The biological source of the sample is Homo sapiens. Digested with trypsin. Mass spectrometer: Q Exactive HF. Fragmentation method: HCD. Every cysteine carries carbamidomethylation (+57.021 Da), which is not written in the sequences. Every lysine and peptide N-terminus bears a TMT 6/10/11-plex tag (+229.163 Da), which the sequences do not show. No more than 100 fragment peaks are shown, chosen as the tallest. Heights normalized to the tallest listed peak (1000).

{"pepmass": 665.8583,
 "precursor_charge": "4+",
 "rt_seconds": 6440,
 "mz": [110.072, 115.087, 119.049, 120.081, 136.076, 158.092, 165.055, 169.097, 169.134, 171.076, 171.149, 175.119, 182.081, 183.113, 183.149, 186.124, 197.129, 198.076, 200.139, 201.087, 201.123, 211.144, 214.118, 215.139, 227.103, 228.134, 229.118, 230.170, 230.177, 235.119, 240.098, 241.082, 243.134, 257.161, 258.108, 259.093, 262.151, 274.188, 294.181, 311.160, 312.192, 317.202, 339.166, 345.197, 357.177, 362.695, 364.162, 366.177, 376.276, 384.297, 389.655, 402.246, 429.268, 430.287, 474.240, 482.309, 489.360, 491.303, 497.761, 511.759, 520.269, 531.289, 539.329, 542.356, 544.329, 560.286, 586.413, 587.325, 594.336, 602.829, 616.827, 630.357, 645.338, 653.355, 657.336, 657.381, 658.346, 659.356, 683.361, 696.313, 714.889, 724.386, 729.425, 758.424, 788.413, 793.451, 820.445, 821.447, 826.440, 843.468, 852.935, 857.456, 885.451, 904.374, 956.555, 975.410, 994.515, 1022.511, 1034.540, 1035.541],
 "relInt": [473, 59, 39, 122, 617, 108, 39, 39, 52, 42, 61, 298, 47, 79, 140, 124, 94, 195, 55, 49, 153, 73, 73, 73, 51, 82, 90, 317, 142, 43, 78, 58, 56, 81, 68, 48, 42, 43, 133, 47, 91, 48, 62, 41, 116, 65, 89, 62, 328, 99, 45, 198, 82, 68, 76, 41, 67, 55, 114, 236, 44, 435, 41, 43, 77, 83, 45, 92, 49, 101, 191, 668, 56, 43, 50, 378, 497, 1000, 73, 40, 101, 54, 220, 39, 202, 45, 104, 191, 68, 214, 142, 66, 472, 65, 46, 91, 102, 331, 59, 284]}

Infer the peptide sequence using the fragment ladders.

From precursor m/z 665.8583 and charge 4+, the neutral mass comes to 2659.404 Da.

y ladder, starting at 19.018 for water plus a proton, read from the C-terminus:
y1 175.119: +156.101 = R
y2 274.188: +99.069 = V
y3 402.246: +128.058 = Q
y4 531.289: +129.043 = E
y5 630.357: +99.068 = V
y6 729.425: +99.068 = V
y7 843.468: +114.043 = N
y8 956.555: +113.087 = L/I
Subtract the last y ion from the whole peptide (MH+): 1703.86 = residues not identified by this step

b series, reading in from the N-terminus, initial value a proton (1.007):
b1 317.202: +316.195 = S with the terminal +229.16
b2 430.287: +113.085 = L/I
b3 544.329: +114.042 = N
b4 659.356: +115.027 = D
b6 885.451: +226.095 = possibly E + P (order not shown)
b7 1022.511: +137.060 = H

Joining the ladders at b 1022.511 and y 956.555: 682.35 = residues not identified by this step

These singly charged ions give only part of the sequence: SLND{226.095}H{682.35}LNVVEQVR. Leu and Ile weigh the same, so both are written L.

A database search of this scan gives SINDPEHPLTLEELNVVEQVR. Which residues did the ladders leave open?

The gap of 226.095 is PE, calculated 226.095.
The gap of 682.35 is PLTLEE, calculated 682.354.
Calculated mass 2659.402 Da; observed 2659.404 Da.

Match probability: 99%
Fragment annotation:
m/z 175.119: y1
m/z 274.188: y2
m/z 402.246: y3
m/z 531.289: y4
m/z 630.357: y5
m/z 729.425: y6
m/z 843.468: y7
m/z 956.555: y8
m/z 714.889: y12++
m/z 317.202: b1
m/z 430.287: b2
m/z 544.329: b3
m/z 659.356: b4
m/z 885.451: b6
m/z 1022.511: b7
m/z 511.759: b7++
m/z 560.286: b8++
m/z 616.827: b9++
m/z 788.413: b12++
m/z 852.935: b13++
m/z 158.092: y1-NH3
m/z 257.161: y2-NH3
m/z 826.440: y7-NH3
m/z 658.346: b10-H2O++
m/z 857.456: a6
m/z 994.515: a7
m/z 183.149: PL-CO internal
m/z 186.124: NV-CO internal
m/z 197.129: LT-H2O internal
m/z 200.139: IN-CO internal
m/z 201.123: VE-CO internal
m/z 211.144: PL internal
m/z 214.118: NV internal
m/z 215.139: LT internal
m/z 227.103: PE internal
m/z 228.134: IN internal
m/z 229.118: VE internal
m/z 235.119: HP internal
m/z 240.098: EQ-H2O internal
m/z 241.082: EE-H2O internal
m/z 243.134: LE internal
m/z 258.108: EQ internal
m/z 259.093: EE internal
m/z 294.181: PLT-H2O internal
m/z 312.192: PLT internal
m/z 339.166: ELN-H2O internal
m/z 357.177: ELN internal
m/z 364.162: PEH internal
m/z 683.361: PLTLEE internal
m/z 110.072: H immonium
m/z 230.170: intact tag